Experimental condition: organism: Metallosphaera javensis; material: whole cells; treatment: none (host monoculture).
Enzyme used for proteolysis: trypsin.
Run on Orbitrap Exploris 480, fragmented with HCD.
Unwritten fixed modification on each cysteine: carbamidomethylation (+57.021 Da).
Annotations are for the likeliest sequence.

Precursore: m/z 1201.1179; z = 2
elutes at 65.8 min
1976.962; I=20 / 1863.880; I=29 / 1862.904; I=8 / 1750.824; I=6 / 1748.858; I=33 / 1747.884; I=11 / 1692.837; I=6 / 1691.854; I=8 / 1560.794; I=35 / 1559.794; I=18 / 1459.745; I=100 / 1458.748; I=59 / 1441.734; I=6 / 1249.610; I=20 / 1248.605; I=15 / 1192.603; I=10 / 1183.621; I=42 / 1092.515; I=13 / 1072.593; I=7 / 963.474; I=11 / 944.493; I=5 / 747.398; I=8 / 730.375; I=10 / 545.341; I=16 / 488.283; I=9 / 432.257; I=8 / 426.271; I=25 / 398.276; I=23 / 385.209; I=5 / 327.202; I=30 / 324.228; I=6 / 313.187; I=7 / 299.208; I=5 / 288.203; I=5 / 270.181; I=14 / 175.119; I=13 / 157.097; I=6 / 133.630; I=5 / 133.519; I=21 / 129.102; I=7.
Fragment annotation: 129.102 = a2 | 157.097 = b2 | 175.119 = y1 | 270.181 = b3 | 299.208 = a4 | 327.202 = b4 | 385.209 = internal GVID | 398.276 = a5 | 426.271 = b5 | 432.257 = y3 | 545.341 = y4 | 730.375 = y6-NH3 | 747.398 = y6 | 963.474 = y8 | 1092.515 = y9 | 1192.603 = p-NH3(2+) | 1248.605 = y11 | 1249.610 = y11 M+1 | 1458.748 = y13 | 1459.745 = y13 M+1 | 1559.794 = y14
Peptide: GVLGVIDGMTPLGVESESDIKER (confidence 0.99)
PTMs: none; Elemental formula: C102H173N27O37S; Precursor mass error: +0.3 ppm; Explained intensity: 61%; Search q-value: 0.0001; Precursor neutral mass: 2400.221 Da; Stretches of unproven order: G1-V2, I6-M9, P11-L12, G13-V14, S16-E17, S18-D19, K21-E22